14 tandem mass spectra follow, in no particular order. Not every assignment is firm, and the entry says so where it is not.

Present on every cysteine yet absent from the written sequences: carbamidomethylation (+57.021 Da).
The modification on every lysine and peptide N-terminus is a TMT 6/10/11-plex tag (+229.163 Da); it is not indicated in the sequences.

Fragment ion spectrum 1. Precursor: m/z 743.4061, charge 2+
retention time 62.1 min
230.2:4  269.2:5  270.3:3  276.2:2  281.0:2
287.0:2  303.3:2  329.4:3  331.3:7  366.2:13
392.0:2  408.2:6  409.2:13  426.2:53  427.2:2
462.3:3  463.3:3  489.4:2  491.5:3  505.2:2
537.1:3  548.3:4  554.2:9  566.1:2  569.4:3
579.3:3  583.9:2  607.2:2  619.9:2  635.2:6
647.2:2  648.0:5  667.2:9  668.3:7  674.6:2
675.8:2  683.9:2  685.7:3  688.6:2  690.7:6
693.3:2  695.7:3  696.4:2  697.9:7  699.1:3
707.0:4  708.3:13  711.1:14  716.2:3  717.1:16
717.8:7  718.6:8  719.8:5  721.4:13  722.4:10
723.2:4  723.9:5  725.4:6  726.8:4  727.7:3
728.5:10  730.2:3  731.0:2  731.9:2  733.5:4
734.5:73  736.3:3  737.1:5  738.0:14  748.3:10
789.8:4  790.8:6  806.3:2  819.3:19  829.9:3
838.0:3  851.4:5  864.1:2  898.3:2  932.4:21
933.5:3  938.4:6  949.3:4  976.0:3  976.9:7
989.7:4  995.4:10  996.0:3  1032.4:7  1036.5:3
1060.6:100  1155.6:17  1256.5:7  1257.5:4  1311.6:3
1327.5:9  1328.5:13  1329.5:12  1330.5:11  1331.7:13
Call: TCGSLALQPPGR, probability 99%
Backbone bonds with an ion: 9 of 11
What each peak is: 303.3 is a1, 409.2 is y4-NH3, 426.2 is y4, 427.2 is y4 isotope, 537.1 is y5-NH3, 548.3 is b3, 554.2 is y5, 607.2 is a4, 635.2 is b4, 667.2 is y6, 721.4 is y7-NH3, 730.2 is b5-H2O, 734.5 is precursor-H2O++, 738.0 is y7, 748.3 is b5, 819.3 is b6, 851.4 is y8, 932.4 is b7, 933.5 is b7 isotope, 938.4 is y9, 995.4 is y10, 1060.6 is b8, 1155.6 is y11, 1311.6 is b11

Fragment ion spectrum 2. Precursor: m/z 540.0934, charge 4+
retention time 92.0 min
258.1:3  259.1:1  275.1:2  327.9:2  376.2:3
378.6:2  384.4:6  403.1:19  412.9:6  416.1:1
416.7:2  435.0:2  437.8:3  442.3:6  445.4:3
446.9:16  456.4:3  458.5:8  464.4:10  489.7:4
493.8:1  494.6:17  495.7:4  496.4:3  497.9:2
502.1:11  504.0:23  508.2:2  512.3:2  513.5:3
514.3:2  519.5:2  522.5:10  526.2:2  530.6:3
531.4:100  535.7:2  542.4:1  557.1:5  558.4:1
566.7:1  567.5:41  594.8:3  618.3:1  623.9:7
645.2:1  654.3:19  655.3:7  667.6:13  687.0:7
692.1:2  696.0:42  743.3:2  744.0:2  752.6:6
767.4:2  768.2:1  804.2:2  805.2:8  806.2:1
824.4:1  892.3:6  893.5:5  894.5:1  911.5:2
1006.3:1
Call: LVVLIGSLGAHLHELK, probability 99%
Backbone bonds with an ion: 7 of 15
What each peak is: 376.2 is y1, 442.3 is b2, 464.4 is y11+++, 502.1 is y12+++, 567.5 is y8++, 623.9 is y9++, 654.3 is b4, 655.3 is b4 isotope, 667.6 is y10++, 696.0 is y11++, 752.6 is y12++, 767.4 is b5, 768.2 is b5 isotope

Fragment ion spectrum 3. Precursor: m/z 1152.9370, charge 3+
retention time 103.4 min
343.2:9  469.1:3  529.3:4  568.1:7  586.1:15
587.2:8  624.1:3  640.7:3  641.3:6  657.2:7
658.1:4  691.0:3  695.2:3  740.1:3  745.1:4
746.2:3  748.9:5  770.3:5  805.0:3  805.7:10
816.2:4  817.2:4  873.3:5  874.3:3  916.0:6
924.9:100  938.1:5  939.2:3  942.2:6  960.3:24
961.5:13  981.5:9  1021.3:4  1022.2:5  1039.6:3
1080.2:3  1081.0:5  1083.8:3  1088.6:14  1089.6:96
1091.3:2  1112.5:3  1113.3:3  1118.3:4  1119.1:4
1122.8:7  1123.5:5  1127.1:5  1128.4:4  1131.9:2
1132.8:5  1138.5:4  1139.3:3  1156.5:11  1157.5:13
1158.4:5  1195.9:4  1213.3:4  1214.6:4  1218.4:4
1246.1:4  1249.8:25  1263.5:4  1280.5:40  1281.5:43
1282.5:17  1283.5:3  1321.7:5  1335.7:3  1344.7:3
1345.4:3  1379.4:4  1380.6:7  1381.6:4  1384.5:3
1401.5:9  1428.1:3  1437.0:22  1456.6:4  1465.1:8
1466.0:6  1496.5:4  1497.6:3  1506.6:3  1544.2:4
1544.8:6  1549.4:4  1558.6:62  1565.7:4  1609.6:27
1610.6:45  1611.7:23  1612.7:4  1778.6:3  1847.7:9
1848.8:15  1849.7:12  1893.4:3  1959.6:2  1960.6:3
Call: TLDGEAGSPVGPDALPADGQVPATQLLAGWPAR, probability 99%
Backbone bonds with an ion: 12 of 32
What each peak is: 343.2 is y3, 568.1 is y5-H2O, 586.1 is y5, 640.7 is y12++, 657.2 is y6, 658.1 is y6 isotope, 770.3 is y7, 805.7 is b15++, 816.2 is b6, 873.3 is b7, 874.3 is b7 isotope, 924.9 is y18++, 960.3 is b8, 961.5 is b8 isotope, 981.5 is y19++, 1088.6 is b21++, 1112.5 is y10, 1138.5 is b10-H2O, 1139.3 is b10-H2O isotope, 1156.5 is b10, 1263.5 is y12-NH3, 1280.5 is y12, 1496.5 is b14, 1497.6 is b14 isotope, 1609.6 is b15, 1847.7 is y18

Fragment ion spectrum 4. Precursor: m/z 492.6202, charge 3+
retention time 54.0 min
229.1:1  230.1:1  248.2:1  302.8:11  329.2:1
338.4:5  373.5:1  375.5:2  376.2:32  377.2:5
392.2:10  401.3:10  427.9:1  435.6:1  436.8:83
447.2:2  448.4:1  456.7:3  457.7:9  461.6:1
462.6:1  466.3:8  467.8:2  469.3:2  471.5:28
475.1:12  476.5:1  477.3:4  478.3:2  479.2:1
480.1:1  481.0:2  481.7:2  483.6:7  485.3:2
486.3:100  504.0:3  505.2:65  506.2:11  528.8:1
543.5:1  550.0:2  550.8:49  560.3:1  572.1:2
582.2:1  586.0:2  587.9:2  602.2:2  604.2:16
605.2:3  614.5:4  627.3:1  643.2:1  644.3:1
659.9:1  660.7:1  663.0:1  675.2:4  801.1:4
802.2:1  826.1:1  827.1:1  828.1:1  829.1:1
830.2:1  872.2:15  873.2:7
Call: VGGEASAAVEK, probability 99%
Backbone bonds with an ion: 4 of 10
What each peak is: 302.8 is y3++, 338.4 is y4++, 376.2 is y1, 377.2 is y1 isotope, 392.2 is b7-H2O++, 401.3 is b7++, 436.8 is b8++, 477.3 is b9-H2O++, 486.3 is b9++, 505.2 is y2, 506.2 is y2 isotope, 550.8 is b10++, 604.2 is y3, 605.2 is y3 isotope, 675.2 is y4, 801.1 is b7, 802.2 is b7 isotope, 872.2 is b8, 873.2 is b8 isotope

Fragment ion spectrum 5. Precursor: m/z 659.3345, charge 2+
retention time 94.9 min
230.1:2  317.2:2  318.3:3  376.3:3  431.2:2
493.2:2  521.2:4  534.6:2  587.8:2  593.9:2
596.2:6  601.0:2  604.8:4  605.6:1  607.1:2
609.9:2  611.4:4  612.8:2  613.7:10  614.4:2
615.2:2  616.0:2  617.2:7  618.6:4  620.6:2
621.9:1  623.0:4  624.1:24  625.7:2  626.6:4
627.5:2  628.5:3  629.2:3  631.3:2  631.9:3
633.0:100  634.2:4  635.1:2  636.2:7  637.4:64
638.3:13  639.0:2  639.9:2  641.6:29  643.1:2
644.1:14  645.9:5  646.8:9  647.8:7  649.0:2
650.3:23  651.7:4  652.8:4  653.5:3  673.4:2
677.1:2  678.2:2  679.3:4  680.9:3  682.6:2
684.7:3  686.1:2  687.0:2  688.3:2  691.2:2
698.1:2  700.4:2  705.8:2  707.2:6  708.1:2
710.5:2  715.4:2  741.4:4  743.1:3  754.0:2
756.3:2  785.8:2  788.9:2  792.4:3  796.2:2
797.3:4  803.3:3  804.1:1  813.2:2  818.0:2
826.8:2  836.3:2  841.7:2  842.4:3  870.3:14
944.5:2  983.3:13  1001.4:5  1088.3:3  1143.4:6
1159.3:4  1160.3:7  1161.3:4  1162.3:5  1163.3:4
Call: SGFWYLCR, probability 90%
Backbone bonds with an ion: 6 of 7
What each peak is: 521.2 is b3, 650.3 is precursor-H2O++, 707.2 is b4, 708.1 is b4 isotope, 797.3 is y5, 870.3 is b5, 983.3 is b6, 1001.4 is y7, 1143.4 is b7

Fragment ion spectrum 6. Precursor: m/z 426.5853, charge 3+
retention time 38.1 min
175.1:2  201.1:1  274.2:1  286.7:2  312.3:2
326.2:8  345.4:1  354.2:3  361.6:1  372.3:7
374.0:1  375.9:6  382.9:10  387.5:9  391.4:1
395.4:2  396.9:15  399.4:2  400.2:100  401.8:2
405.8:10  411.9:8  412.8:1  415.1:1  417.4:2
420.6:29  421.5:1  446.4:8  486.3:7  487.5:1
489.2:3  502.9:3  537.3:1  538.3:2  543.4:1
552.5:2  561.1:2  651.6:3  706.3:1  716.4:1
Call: LGQVVDYVR, probability 95%
Backbone bonds with an ion: 4 of 8
What each peak is: 326.2 is y5++, 372.3 is a2, 375.9 is y6++, 400.2 is b2, 420.6 is precursor-H2O+++, 502.9 is b7++

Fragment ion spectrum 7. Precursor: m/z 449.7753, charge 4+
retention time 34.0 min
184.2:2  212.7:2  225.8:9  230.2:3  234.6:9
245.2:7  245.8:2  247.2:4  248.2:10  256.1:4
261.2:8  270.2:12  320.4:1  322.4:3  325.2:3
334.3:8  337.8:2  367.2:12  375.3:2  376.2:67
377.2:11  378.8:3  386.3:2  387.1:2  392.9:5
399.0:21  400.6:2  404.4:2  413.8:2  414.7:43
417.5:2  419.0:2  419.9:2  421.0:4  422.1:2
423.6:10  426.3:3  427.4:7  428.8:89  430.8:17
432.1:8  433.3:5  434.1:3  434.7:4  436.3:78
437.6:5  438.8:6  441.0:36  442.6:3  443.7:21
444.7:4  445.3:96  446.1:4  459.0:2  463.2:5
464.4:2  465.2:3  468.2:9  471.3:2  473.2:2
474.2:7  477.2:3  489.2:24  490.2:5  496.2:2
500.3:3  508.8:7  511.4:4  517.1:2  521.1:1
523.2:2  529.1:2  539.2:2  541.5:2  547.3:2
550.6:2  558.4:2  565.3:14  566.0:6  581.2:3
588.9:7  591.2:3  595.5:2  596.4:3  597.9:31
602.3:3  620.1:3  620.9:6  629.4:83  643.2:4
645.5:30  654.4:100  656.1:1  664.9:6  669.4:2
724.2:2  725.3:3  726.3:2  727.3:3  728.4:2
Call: HTAQLREELLK, probability 99%
Backbone bonds with an ion: 8 of 10
What each peak is: 234.6 is b2++, 270.2 is b3++, 367.2 is b1, 376.2 is y1, 377.2 is y1 isotope, 399.0 is b8+++, 430.8 is y5++, 443.7 is y9+++, 445.3 is precursor-H2O++++, 468.2 is b2, 489.2 is y2, 490.2 is y2 isotope, 565.3 is y7++, 597.9 is b8++, 629.4 is y8++, 645.5 is b9-H2O++, 654.4 is b9++

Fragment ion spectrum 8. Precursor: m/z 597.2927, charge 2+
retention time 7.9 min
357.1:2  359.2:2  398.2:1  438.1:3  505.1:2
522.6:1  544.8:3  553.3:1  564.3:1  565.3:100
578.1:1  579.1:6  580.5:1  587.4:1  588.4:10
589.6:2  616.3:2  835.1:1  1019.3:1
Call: EQEQM[Oxidation]QR, probability 90%
Backbone bonds with an ion: 2 of 6
What each peak is: 588.4 is precursor-H2O++, 616.3 is b3, 1019.3 is b6

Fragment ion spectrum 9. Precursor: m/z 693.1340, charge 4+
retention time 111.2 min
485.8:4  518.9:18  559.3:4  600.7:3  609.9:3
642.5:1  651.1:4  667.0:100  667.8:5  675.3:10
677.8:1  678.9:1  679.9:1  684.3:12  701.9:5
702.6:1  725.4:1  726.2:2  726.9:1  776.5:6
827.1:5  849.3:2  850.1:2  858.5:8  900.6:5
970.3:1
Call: LAWVGDVFTTTPTDPRPLTSPLR, probability 90%
Backbone bonds with an ion: 6 of 22
What each peak is: 518.9 is y9++, 675.3 is y12++, 701.9 is b11-H2O++, 726.2 is y13++, 776.5 is y14++, 827.1 is y15++, 858.5 is b14-H2O++, 900.6 is y16++

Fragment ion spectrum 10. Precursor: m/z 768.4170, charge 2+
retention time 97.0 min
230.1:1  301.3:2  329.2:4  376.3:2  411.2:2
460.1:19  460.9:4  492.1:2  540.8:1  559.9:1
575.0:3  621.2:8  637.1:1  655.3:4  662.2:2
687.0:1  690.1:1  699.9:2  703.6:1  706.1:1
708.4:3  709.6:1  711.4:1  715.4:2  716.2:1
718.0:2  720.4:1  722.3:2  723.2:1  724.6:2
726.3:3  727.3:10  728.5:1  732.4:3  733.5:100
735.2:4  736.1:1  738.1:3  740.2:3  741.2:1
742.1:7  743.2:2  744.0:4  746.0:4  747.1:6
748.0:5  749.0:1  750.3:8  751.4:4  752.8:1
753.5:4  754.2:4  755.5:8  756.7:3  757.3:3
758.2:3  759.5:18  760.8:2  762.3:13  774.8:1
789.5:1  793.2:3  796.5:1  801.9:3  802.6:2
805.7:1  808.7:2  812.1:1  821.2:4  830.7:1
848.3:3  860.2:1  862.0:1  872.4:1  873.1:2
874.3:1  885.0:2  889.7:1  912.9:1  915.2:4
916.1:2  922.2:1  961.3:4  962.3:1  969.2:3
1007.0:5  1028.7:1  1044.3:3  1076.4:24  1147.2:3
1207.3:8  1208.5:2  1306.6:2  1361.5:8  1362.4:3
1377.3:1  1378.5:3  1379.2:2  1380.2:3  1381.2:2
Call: VYEINIDAVDR, probability 99%
Backbone bonds with an ion: 7 of 10
What each peak is: 329.2 is b1, 460.1 is y4, 460.9 is y4 isotope, 621.2 is b3, 759.5 is precursor-H2O++, 848.3 is b5, 915.2 is y8, 916.1 is y8 isotope, 961.3 is b6, 962.3 is b6 isotope, 1044.3 is y9, 1076.4 is b7, 1207.3 is y10, 1208.5 is y10 isotope, 1361.5 is b10, 1362.4 is b10 isotope

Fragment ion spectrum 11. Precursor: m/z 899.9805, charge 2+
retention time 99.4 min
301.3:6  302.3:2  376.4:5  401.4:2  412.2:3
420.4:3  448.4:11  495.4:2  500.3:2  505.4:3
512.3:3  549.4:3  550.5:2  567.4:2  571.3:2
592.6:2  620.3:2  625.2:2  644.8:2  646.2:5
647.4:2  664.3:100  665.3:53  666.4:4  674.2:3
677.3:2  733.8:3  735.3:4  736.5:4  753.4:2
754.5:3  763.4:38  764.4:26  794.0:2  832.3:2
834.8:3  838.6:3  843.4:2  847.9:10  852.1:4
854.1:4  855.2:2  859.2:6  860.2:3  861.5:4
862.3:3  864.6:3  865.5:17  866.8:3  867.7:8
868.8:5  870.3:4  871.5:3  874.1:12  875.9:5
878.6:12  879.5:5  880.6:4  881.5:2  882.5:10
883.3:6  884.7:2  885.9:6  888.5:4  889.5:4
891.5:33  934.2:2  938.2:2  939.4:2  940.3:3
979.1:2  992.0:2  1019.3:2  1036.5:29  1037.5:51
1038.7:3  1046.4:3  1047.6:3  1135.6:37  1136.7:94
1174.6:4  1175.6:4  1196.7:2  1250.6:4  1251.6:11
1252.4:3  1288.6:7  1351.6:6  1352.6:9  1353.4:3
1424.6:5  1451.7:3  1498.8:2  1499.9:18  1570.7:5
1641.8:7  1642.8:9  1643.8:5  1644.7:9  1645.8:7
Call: AFTDVPSVQIYSSR, probability 99%
Backbone bonds with an ion: 9 of 13
What each peak is: 301.3 is b1, 448.4 is b2, 512.3 is y4, 549.4 is b3, 664.3 is b4, 665.3 is b4 isotope, 753.4 is y6, 763.4 is b5, 939.4 is y8, 1036.5 is y9, 1135.6 is y10, 1174.6 is b9, 1250.6 is y11, 1351.6 is y12, 1498.8 is y13

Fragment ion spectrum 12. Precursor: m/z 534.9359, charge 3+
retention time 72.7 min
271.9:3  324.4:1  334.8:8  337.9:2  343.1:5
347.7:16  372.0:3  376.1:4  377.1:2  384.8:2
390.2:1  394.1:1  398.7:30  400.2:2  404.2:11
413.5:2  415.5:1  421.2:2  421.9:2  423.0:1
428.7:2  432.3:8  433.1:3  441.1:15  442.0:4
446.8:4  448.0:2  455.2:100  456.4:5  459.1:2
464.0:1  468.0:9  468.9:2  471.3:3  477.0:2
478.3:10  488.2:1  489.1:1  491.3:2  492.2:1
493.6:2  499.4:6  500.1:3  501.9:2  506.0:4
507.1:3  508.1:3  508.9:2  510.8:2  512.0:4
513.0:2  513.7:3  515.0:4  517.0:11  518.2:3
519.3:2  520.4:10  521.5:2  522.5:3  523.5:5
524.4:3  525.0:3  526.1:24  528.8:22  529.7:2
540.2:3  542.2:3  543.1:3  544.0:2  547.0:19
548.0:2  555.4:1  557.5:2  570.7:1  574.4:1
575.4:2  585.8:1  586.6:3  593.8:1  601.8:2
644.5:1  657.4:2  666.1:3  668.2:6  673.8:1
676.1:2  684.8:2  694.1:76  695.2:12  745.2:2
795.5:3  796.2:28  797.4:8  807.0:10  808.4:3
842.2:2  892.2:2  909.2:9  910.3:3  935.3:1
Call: YFQQIFDCPR, probability 99%
Backbone bonds with an ion: 6 of 9
What each peak is: 271.9 is y2, 347.7 is y5++, 398.7 is b4++, 404.2 is y6++, 455.2 is b5++, 468.0 is y7++, 540.2 is b2, 547.0 is y4, 548.0 is y4 isotope, 668.2 is b3, 694.1 is y5, 695.2 is y5 isotope, 796.2 is b4, 797.4 is b4 isotope, 807.0 is y6, 909.2 is b5, 910.3 is b5 isotope

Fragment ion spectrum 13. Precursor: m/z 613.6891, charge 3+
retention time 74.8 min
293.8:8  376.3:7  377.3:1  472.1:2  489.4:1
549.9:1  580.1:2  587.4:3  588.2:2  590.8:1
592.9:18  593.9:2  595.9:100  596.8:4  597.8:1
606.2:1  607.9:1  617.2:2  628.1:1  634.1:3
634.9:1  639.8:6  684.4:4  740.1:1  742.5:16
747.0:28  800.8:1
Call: TEIQLVQGLGVPAER, probability 60%
What each peak is: 634.1 is y12++

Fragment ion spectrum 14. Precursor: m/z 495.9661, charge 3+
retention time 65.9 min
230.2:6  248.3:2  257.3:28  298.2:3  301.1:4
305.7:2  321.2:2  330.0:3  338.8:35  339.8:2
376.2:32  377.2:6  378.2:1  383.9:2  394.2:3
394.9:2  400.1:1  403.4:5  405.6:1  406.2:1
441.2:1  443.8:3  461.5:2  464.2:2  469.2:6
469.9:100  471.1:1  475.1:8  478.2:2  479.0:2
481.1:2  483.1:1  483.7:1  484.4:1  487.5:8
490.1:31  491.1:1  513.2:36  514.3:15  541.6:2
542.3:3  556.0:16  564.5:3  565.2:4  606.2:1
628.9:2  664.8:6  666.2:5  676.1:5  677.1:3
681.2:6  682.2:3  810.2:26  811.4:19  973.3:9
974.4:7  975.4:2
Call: GLLPAEYHK, probability 99%
Backbone bonds with an ion: 4 of 8
What each peak is: 257.3 is y2++ or b3++, 305.7 is b4++, 338.8 is y3++, 376.2 is y1, 377.2 is y1 isotope, 403.4 is y4++, 487.5 is y6++ or b7++, 490.1 is precursor-H2O+++, 513.2 is y2 or b3, 556.0 is b8++, 676.1 is y3, 677.1 is y3 isotope, 681.2 is b5, 682.2 is b5 isotope, 810.2 is b6, 973.3 is y6 or b7

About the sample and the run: Sample from Mus musculus. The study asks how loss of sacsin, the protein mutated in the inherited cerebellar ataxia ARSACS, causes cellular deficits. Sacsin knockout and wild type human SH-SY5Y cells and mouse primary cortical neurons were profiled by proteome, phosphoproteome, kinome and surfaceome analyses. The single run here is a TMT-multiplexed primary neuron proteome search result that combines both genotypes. Protease for the digest: trypsin. Acquired with CID fragmentation. Expect fragment mass errors of up to 0.5 m/z.